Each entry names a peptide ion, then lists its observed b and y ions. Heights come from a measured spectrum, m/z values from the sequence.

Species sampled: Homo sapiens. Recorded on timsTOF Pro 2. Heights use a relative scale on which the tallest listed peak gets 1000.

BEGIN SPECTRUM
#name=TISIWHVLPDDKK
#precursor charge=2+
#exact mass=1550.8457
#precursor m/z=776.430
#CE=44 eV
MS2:
601.3344 Th, 1000 <b5>
602.3144 Th, 752 <y5>
715.3985 Th, 620 <y6>
738.3933 Th, 690 <b6>
814.4669 Th, 690 <y7>
837.4617 Th, 478 <b7>
950.5458 Th, 540 <b8>
951.5258 Th, 469 <y8>
END SPECTRUM

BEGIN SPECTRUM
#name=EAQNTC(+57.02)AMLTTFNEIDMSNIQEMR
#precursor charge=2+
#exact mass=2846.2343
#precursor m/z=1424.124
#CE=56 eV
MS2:
306.1594 Th, 107 <y2>
435.2020 Th, 825 <y3>
443.1885 Th, 1000 <b4>
544.2361 Th, 728 <b5>
563.2606 Th, 718 <y4>
676.3447 Th, 476 <y5>
704.2668 Th, 980 <b6>
775.3040 Th, 204 <b7>
790.3876 Th, 553 <y6>
877.4196 Th, 699 <y7>
906.3444 Th, 757 <b8>
1008.4601 Th, 311 <y8>
1019.4285 Th, 534 <b9>
1120.4762 Th, 476 <b10>
1123.4871 Th, 670 <y9>
1221.5238 Th, 437 <b11>
1236.5712 Th, 447 <y10>
1365.6138 Th, 408 <y11>
1368.5923 Th, 825 <b12>
1482.6351 Th, 243 <b13>
1611.6777 Th, 87 <b14>
1626.7251 Th, 670 <y13>
END SPECTRUM

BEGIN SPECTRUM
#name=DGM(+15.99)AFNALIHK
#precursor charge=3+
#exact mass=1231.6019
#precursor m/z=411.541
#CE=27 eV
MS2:
284.1717 Th, 848 <y2>
397.2558 Th, 624 <y3>
510.3398 Th, 1000 <y4>
538.1966 Th, 464 <b5>
581.3770 Th, 432 <y5>
652.2396 Th, 520 <b6>
695.4199 Th, 536 <y6>
842.4883 Th, 592 <y7>
END SPECTRUM

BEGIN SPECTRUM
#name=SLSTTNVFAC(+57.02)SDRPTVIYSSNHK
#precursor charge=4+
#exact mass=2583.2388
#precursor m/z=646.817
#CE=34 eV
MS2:
201.1234 Th, 149 <b2>
284.1717 Th, 164 <y2>
368.1747 Th, 17 <y6++>
389.2031 Th, 211 <b4>
398.2146 Th, 159 <y3>
485.2467 Th, 190 <y4>
490.2508 Th, 219 <b5>
572.2787 Th, 145 <y5>
573.3011 Th, 17 <y10++>
604.2937 Th, 439 <b6>
651.3517 Th, 267 <y11++>
703.3621 Th, 79 <b7>
708.8651 Th, 230 <y12++>
720.3328 Th, 207 <b13++>
735.3420 Th, 377 <y6>
752.3812 Th, 453 <y13++>
768.8592 Th, 41 <b14++>
832.3965 Th, 402 <y14++>
848.4261 Th, 68 <y7>
850.4305 Th, 104 <b8>
867.9150 Th, 720 <y15++>
868.9172 Th, 255 <b16++>
941.4492 Th, 1000 <y16++>
947.4945 Th, 25 <y8>
990.9835 Th, 491 <y17++>
1048.0049 Th, 224 <y18++>
1048.5422 Th, 87 <y9>
1050.5070 Th, 139 <b19++>
1081.4983 Th, 114 <b10>
1098.5288 Th, 222 <y19++>
1145.5950 Th, 149 <y10>
END SPECTRUM

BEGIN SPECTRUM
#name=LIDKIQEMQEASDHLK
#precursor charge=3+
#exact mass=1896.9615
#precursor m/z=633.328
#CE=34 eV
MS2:
400.2009 Th, 522 <y7++>
512.2827 Th, 461 <y4>
529.7504 Th, 1000 <y9++>
550.2944 Th, 748 <b9++>
583.3813 Th, 843 <b5>
599.3148 Th, 513 <y5>
614.8157 Th, 774 <b10++>
658.3010 Th, 756 <y11++>
670.3519 Th, 817 <y6>
711.4399 Th, 313 <b6>
799.3945 Th, 417 <y7>
836.4040 Th, 965 <y14++>
840.4825 Th, 809 <b7>
892.9460 Th, 600 <y15++>
1428.6787 Th, 78 <y12>
END SPECTRUM

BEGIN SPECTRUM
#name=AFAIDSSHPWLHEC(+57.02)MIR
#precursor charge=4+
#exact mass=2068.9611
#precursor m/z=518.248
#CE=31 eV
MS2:
219.1128 Th, 272 <b2>
290.1407 Th, 313 <y4++>
290.1499 Th, 359 <b3>
423.1915 Th, 651 <y6++>
479.7335 Th, 355 <y7++>
572.7731 Th, 387 <y8++>
579.2742 Th, 202 <y4>
621.2996 Th, 495 <y9++>
681.8331 Th, 457 <b12++>
689.8290 Th, 687 <y10++>
708.3168 Th, 690 <y5>
733.3450 Th, 453 <y11++>
776.8610 Th, 470 <y12++>
834.3745 Th, 585 <y13++>
845.3757 Th, 167 <y6>
890.9165 Th, 457 <y14++>
958.4597 Th, 293 <y7>
1144.5391 Th, 66 <y8>
1241.5918 Th, 1000 <y9>
1378.6508 Th, 167 <y10>
END SPECTRUM

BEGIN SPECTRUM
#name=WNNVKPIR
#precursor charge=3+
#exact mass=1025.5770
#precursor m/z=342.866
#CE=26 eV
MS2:
288.2030 Th, 168 <y2>
301.1295 Th, 266 <b2>
363.7347 Th, 181 <y6++>
385.2558 Th, 1000 <y3>
415.1725 Th, 108 <b3>
420.7561 Th, 245 <y7++>
513.3508 Th, 448 <y4>
612.4191 Th, 471 <y5>
726.4621 Th, 208 <y6>
END SPECTRUM

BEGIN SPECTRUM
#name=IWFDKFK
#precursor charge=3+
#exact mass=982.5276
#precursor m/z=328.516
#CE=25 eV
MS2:
294.1812 Th, 317 <y2>
300.1707 Th, 1000 <b2>
422.2762 Th, 326 <y3>
537.3031 Th, 769 <y4>
684.3715 Th, 806 <y5>
690.3610 Th, 461 <b5>
END SPECTRUM

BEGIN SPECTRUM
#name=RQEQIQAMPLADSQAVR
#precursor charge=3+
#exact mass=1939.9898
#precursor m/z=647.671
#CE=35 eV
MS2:
274.1874 Th, 111 <y2>
285.1670 Th, 60 <b2>
328.1797 Th, 227 <b5++>
392.2090 Th, 161 <b6++>
414.2096 Th, 159 <b3>
427.7276 Th, 269 <b7++>
473.2831 Th, 153 <y4>
478.7616 Th, 155 <y9++>
541.7742 Th, 54 <b9++>
542.2681 Th, 300 <b4>
544.2819 Th, 141 <y10++>
560.3151 Th, 189 <y5>
655.3522 Th, 328 <b5>
675.3420 Th, 184 <y6>
691.3483 Th, 181 <b12++>
746.3792 Th, 337 <y7>
783.4108 Th, 192 <b6>
854.4479 Th, 476 <b7>
859.4632 Th, 232 <y8>
956.5160 Th, 1000 <y9>
985.4884 Th, 430 <b8>
1087.5564 Th, 90 <y10>
1158.5936 Th, 87 <y11>
END SPECTRUM

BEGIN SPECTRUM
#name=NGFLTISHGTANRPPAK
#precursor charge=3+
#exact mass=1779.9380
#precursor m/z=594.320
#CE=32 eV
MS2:
319.1401 Th, 333 <b3>
412.2554 Th, 147 <y4>
432.2242 Th, 309 <b4>
524.7859 Th, 267 <y10++>
568.3020 Th, 444 <y11++>
624.8440 Th, 279 <y12++>
675.3679 Th, 366 <y13++>
682.3995 Th, 276 <y6>
731.9099 Th, 1000 <y14++>
753.4366 Th, 249 <y7>
805.4441 Th, 354 <y15++>
833.9548 Th, 444 <y16++>
854.4843 Th, 174 <y8>
911.5057 Th, 189 <y9>
1048.5647 Th, 243 <y10>
1135.5967 Th, 243 <y11>
END SPECTRUM

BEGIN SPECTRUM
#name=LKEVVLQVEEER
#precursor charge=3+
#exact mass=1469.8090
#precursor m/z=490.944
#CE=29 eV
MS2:
371.2289 Th, 775 <b3>
433.2041 Th, 558 <y3>
470.2973 Th, 659 <b4>
562.2467 Th, 1000 <y4>
569.3657 Th, 667 <b5>
661.3151 Th, 572 <y5>
679.3698 Th, 768 <y11++>
682.4498 Th, 507 <b6>
789.3737 Th, 688 <y6>
810.5084 Th, 420 <b7>
END SPECTRUM